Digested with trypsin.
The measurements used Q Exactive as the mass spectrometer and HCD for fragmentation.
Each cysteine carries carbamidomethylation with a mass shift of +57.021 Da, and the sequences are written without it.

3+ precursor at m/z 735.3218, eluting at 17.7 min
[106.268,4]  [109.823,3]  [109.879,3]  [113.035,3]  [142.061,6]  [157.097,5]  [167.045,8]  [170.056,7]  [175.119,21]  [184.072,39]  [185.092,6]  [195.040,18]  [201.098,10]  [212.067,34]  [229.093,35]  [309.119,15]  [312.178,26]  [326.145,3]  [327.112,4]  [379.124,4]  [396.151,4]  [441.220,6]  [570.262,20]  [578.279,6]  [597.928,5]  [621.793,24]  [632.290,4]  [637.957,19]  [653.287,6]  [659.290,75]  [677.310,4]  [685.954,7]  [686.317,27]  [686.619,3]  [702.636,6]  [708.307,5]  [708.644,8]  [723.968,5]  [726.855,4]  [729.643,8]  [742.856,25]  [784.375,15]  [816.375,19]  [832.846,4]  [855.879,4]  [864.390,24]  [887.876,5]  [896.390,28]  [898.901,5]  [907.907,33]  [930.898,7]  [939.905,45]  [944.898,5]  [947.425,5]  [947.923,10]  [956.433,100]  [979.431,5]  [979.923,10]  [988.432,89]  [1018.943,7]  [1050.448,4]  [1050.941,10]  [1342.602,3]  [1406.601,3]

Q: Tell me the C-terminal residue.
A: Arginine, R.

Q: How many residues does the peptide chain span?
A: It has 18 residues.

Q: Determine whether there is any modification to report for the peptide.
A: Yes. Modification(s): oxidation on M6.

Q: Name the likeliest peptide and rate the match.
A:
  NNPSCM(+15.99)LESSNRLDEEHR, probability 99%

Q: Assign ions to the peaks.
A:
m/z 956.43: y(16)-CH4SO++
m/z 988.43: y(16)++
m/z 659.29: y(16)+++
m/z 939.91: y(15)++
m/z 229.09: b(2)
m/z 212.07: b(2)-NH3
m/z 907.91: y(15)-CH4SO++
m/z 896.39: y(14)++
m/z 686.32: y(11)++
m/z 312.18: y(2)
m/z 742.86: y(12)++
m/z 864.39: y(14)-CH4SO++
m/z 621.79: y(10)++
m/z 175.12: y(1)
m/z 570.26: y(4)
m/z 816.38: y(13)++
m/z 309.12: b(3)-NH3
m/z 784.38: y(13)-CH4SO++
m/z 201.10: a(2)
m/z 979.92: y(16)-NH3++
m/z 729.64: parent-NH3+++
m/z 930.90: y(15)-H2O++
m/z 185.09: PS internal
m/z 441.22: y(3)
m/z 578.28: y(9)++
m/z 157.10: PS-CO internal
m/z 979.43: y(16)-H2O++
m/z 887.88: y(14)-NH3++
m/z 677.31: y(11)-H2O++
m/z 396.15: b(4)-NH3
m/z 326.15: b(3)